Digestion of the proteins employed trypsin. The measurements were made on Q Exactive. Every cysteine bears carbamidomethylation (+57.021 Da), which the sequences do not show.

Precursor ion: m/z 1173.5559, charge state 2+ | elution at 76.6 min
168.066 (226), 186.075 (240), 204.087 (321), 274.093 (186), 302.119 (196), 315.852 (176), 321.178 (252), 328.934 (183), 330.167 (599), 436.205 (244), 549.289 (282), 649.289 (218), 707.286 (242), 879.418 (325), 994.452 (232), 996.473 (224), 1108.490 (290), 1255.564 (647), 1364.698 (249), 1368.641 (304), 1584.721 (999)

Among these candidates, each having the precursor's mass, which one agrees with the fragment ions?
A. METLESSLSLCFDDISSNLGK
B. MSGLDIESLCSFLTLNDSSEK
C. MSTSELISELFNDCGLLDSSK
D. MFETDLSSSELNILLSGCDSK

MSTSELISELFNDCGLLDSSK, candidate C. Ion types: b and y; matched: 2 for A, 0 for B, 10 for C and 1 for D.

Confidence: 0.99
Labelled peaks: 321.178: y3; 436.205: y4; 549.289: y5; 879.418: y8; 994.452: y9; 1108.490: y10; 1255.564: y11; 1368.641: y12; 1584.721: y14; 649.289: b6; 302.119: b3-H2O; 330.167: int(SEL)